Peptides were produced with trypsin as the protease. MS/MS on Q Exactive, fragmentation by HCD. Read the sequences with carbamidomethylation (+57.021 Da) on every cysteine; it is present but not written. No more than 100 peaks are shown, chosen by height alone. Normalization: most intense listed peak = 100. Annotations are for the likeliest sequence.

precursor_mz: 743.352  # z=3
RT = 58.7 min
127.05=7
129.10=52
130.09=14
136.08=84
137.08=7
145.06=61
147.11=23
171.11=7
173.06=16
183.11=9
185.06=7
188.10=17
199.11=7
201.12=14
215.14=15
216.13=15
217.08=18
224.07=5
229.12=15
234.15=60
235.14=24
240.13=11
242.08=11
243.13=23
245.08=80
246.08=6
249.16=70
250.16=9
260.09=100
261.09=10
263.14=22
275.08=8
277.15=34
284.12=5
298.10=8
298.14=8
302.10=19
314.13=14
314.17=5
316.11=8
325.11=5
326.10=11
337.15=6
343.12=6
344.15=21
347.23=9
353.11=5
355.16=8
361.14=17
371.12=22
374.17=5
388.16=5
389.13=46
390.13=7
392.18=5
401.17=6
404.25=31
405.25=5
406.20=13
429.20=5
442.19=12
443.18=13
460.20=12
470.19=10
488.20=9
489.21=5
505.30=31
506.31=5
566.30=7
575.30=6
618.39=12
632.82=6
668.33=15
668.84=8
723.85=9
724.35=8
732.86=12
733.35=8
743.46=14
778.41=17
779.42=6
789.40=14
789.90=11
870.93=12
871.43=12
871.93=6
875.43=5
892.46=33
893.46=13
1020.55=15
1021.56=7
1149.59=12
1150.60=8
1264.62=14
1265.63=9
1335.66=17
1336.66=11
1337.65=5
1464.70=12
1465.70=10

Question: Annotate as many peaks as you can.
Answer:
y1 +K 147.11
y2 +S 234.15
y3 +L 347.23
y4 +G 404.25
y5 +T 505.30
y6 +L 618.39
y7 +C 778.41
y8 +N 892.46
y9 +K 1020.55
y10 +E 1149.59
y10++ 575.30
y11 +D 1264.62
y11++ 632.82
y12 +A 1335.66
y12++ 668.33
y13 +E 1464.70
y13++ 732.86
y14++ +L 789.40
y15++ +Y 870.93
b2 +SG 145.06
b3 +D 260.09
b4 +E 389.13
b5 +V 488.20
y1-H2O 129.10
y1-NH3 130.09
y2-H2O 216.13
y8-NH3 875.43
y10-H2O++ 566.30
y13-H2O++ 723.85
b2-H2O 127.05
b3-H2O 242.08
b4-H2O 371.12
b5-H2O 470.19
a4 361.14
a5 460.20
internal-GL 171.11
internal-GD 173.06
internal-LS-H2O 183.11
internal-LS 201.12
internal-LT 215.14
internal-DE-CO 217.08
internal-EV 229.12
internal-VY-CO 235.14
internal-LE 243.13
internal-DE 245.08
internal-YL-CO 249.16
internal-VY 263.14
internal-NC 275.08
internal-YL 277.15
internal-EAD-H2O 298.10
internal-GDE 302.10
internal-LEA 314.17
internal-EAD 316.11
internal-DEV 344.15
internal-EVY-H2O 374.17
internal-NCL 388.16
internal-EVY 392.18
internal-GDEV 401.17
internal-YLE 406.20
internal-LEAD 429.20
internal-NCLT 489.21
immonium Y 136.08
immonium Y iso1 137.08
internal-DE iso1 246.08
internal-YL-CO iso1 250.16
b3 iso1 261.09
b4 iso1 390.13
y4 iso1 405.25
y5 iso1 506.31
y12++ iso1 668.84
y13-H2O++ iso1 724.35
y13++ iso1 733.35
y7 iso1 779.42
y14++ iso1 789.90
y15++ iso1 871.43
y15++ iso2 871.93
y8 iso1 893.46
y9 iso1 1021.56
y10 iso1 1150.60
y11 iso1 1265.63
y12 iso1 1336.66
y13 iso1 1465.70

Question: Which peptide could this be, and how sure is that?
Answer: SGDEVYLEADEKNCLTGLSK
Confidence: secure